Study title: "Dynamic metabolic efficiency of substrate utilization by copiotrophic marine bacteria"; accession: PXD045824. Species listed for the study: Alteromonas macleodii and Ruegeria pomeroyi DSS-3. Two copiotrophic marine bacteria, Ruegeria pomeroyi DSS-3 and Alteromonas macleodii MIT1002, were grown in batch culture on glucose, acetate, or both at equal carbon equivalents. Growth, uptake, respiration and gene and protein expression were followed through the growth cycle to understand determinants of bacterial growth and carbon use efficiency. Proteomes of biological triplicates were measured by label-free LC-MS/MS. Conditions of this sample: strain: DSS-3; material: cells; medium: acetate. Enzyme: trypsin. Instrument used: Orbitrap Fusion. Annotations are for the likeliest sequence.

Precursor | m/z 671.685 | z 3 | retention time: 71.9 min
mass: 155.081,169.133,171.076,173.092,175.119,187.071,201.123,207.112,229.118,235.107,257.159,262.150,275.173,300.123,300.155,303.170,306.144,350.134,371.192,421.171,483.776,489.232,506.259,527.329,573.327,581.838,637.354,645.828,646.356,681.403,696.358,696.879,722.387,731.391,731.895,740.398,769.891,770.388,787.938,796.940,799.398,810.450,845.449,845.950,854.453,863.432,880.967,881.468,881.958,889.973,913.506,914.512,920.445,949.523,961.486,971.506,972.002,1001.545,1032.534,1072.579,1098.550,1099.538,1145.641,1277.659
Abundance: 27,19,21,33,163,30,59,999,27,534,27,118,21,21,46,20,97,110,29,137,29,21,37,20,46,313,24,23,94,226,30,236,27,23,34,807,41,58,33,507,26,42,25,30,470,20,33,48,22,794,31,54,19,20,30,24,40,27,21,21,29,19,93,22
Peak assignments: y1 +R (175.119), y5 (527.329), y7 +PG (681.403), y8 +E (810.450), y9^2+ +R (483.776), y11^2+ +PV (581.838), y12^2+ +E (646.356), y13^2+ +T (696.879), y14^2+ +S (740.398), y15^2+ +I (796.940), y16^2+ +D (854.453), y17^2+ +A (889.973), y18^2+ +Y (971.506), b2 +AY (235.107), b3 +A (306.144), b4 +D (421.171), y2-NH3 (257.159), y9-NH3 (949.523), y11-NH3 (1145.641), y11-NH3^2+ (573.327), y12-H2O^2+ (637.354), y14-H2O^2+ (731.391), y15-H2O^2+ (787.938), y16-H2O^2+ (845.449), y17-H2O^2+ (880.967), a2 (207.112), PG internal (155.081), AD internal (187.071), IS internal (201.123), DI internal (229.118), ADI internal (300.155), YAD internal (350.134), y14-H2O^2+ 13C (731.895), y16-H2O^2+ 13C (845.950), y17-H2O^2+ 13C (881.468), y18^2+ 13C (972.002)
Peptide: AYADISTEPVREPGPGVVR, 99%
Modified residues: none
Monoisotopic mass: 2012.0327 Da
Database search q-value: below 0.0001
Protein match: Glycosyl transferase family 2 (SPO1016, Q5LUN7)
Protein positions: 289-307
Residues the ladder does not order: P9-V10, P13-G14, P15-V18